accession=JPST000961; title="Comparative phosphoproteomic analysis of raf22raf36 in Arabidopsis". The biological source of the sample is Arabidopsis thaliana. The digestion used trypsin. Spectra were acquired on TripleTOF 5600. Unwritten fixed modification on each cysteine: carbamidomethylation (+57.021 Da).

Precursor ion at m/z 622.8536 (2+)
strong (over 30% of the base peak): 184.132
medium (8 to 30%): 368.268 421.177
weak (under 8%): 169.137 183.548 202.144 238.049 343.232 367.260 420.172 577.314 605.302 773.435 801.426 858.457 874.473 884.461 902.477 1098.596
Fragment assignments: 343.232 -> y3+ +PVK, 605.302 -> b5+, 801.426 -> b7+ +PV, 902.477 -> b8+ +T, 1098.596 -> b10+ +PV, 884.461 -> b8-H2O+, 577.314 -> a5+, 773.435 -> a7+, 874.473 -> a8+
Possible identities:
1. REFTAPVTPVK [0.90]
Chemical formula: C57H93N15O16
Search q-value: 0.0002